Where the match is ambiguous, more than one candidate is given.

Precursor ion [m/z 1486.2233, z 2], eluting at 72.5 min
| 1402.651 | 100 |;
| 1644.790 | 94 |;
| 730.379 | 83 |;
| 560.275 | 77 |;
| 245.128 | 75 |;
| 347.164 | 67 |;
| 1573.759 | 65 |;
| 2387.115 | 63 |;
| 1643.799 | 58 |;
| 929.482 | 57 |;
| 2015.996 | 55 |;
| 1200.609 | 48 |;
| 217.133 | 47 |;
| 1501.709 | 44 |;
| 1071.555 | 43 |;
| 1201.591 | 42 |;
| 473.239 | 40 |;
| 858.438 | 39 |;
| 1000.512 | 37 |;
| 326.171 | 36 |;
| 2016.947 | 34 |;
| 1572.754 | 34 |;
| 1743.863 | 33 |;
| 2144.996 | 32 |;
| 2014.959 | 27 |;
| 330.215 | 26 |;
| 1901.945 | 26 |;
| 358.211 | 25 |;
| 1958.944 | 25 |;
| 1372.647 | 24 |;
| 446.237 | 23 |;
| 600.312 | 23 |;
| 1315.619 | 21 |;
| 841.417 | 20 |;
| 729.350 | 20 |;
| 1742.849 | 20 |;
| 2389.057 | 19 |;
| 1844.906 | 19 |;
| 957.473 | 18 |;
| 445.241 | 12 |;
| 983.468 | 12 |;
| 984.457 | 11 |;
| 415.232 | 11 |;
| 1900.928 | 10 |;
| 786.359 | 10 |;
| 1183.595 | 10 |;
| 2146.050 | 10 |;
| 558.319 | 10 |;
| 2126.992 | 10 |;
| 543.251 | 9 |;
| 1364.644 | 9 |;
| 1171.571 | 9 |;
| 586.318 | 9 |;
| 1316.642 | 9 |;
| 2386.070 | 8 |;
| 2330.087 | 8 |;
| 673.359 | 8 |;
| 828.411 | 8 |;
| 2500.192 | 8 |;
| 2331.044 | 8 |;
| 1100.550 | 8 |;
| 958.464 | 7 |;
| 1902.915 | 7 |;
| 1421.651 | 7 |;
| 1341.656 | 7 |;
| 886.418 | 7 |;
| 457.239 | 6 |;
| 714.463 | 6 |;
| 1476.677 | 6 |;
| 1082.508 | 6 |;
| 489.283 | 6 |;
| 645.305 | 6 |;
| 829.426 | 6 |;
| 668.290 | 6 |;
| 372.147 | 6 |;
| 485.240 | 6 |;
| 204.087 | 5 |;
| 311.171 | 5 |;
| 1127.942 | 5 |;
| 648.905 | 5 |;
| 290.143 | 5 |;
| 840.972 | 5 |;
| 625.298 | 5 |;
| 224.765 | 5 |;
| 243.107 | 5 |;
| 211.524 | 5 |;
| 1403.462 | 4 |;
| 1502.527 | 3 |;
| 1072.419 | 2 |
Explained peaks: y(2) (290.14), y(3) (347.16), y(4) (446.24), y(5) (560.28), y(6) (673.36), y(7) (730.38), y(8) (858.44), y(9) (929.48), y(10) (1000.51), y(11) (1071.56), y(12) (1200.61), y(13) (1315.62), y(14) (1402.65), y(15) (1501.71), y(16) (1572.75), y(17) (1643.80), y(18) (1742.85), y(22) (2014.96), b(3) (326.17), b(4) (473.24), b(5) (586.32), b(8) (828.41), b(9) (957.47), b(20) (1900.93), y(5)-NH3 (543.25), y(8)-NH3 (841.42), y(23)-NH3 (2126.99), a(4) (445.24), PF-CO internal (217.13), GGQ internal (243.11), PF internal (245.13), LPF internal (358.21), GGQE internal (372.15), PFIG internal (415.23), PFIGGQ internal (600.31), y(16)+i (1573.76), y(17)+i (1644.79), y(18)+i (1743.86)
Candidate peptides:
* DLPFIGGQEGGGTVAAVSDEAAAQGINVGDR, probability 99%
Molecular formula: C125H199N37O47
Backbone bonds with an ion: 22 of 30
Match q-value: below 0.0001
Protein's organism: Phaeodactylum tricornutum
Order not shown by the fragments: D1-P3, G6-Q8, G10-T13, D30-R31

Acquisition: Species of origin: Phaeodactylum tricornutum. The sample: material: cells. The protease used was trypsin. Run on Q Exactive Plus.